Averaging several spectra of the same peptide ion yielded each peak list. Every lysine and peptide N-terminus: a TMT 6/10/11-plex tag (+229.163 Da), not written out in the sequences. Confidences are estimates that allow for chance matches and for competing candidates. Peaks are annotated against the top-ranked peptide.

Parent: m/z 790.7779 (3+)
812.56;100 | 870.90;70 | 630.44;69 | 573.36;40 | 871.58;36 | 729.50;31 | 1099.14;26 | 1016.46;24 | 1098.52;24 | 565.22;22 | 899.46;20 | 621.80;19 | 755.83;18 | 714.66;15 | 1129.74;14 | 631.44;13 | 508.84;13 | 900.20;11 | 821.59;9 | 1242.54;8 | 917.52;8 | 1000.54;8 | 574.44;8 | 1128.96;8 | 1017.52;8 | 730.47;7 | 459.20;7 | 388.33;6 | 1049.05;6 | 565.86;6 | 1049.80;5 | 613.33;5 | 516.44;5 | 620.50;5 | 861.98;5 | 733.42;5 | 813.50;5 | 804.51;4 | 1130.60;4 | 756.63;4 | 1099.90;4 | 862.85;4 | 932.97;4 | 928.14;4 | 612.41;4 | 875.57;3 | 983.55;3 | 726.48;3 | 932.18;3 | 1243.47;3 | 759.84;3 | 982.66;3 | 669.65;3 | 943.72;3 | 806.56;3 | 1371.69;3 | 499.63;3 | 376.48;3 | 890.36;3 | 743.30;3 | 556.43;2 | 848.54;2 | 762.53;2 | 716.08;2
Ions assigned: {"388.33": "y(3) +NVR", "516.44": "y(4) +Q", "573.36": "y(5) +G", "630.44": "y(6) +G", "729.50": "y(7) +V", "943.72": "y(9) +TL", "1000.54": "y(10) +G", "565.22": "y(11)++ +Q", "733.42": "b(5)", "804.51": "b(6) +A", "917.52": "b(7) +L", "1016.46": "b(8) +V", "508.84": "b(8)++", "1129.74": "b(9) +I", "1242.54": "b(10) +L", "714.66": "b(12)++ +QG", "821.59": "b(14)++ +TL", "870.90": "b(15)++ +V", "928.14": "b(17)++ +GG", "1098.52": "b(20)++ +QNV", "755.83": "b(13)-H2O++", "812.56": "b(14)-H2O++", "621.80": "y(12)++ or b(10)++", "899.46": "b(7)-H2O or b(16)++", "574.44": "y(5) 13C", "631.44": "y(6) 13C", "730.47": "y(7) 13C", "1017.52": "b(8) 13C", "1130.60": "b(9) 13C", "1243.47": "b(10) 13C"}
Call: SSAEEALVILQGTLVGGQNVR 99%
Calculated monoisotopic mass: 2369.3117 Da; Bond coverage: 14 of 20; Order taken from the database: S1-E5, T13-L14, N19-V20

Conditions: The sample derives from Zea mays. Which fragmentation method? CID. MS2 resolution: low (0.5 m/z tolerance).